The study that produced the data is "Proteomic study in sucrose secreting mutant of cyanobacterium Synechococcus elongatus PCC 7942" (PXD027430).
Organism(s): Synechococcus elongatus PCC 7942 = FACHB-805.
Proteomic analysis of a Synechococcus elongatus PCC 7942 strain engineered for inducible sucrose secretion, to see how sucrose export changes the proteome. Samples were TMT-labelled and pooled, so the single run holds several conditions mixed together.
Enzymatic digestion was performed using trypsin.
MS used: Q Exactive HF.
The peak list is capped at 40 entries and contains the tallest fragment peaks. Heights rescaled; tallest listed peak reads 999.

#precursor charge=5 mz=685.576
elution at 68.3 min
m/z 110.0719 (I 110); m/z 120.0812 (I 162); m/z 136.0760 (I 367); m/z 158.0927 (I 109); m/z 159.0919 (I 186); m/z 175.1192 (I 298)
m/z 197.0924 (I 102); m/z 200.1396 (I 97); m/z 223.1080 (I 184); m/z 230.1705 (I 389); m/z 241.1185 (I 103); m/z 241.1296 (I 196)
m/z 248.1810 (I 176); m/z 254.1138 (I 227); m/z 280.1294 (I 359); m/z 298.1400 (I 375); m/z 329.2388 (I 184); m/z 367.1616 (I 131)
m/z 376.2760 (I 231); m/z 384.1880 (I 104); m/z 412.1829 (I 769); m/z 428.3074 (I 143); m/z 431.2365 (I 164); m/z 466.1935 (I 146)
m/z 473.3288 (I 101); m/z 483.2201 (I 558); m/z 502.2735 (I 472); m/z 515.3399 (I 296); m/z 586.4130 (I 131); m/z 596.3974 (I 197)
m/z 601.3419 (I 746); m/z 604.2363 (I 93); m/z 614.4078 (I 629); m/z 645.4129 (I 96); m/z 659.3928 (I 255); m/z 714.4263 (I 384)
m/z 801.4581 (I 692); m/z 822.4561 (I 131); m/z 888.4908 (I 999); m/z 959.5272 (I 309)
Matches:
1. [TMT6plex]-GLTTGYESAVAIPSAGDAEDLTK[TMT6plex]ENVK[TMT6plex] - toss-up, 60%
Neutral mass: 3422.844 Da
Identified fragments: 376.2760 = y1 | 645.4129 = y7++ | 659.3928 = b5 | 822.4561 = b6 | 959.5272 = y14-NH3++ | 473.3288 = a3 | 136.0760 = immonium Y | 230.1705 = intact tag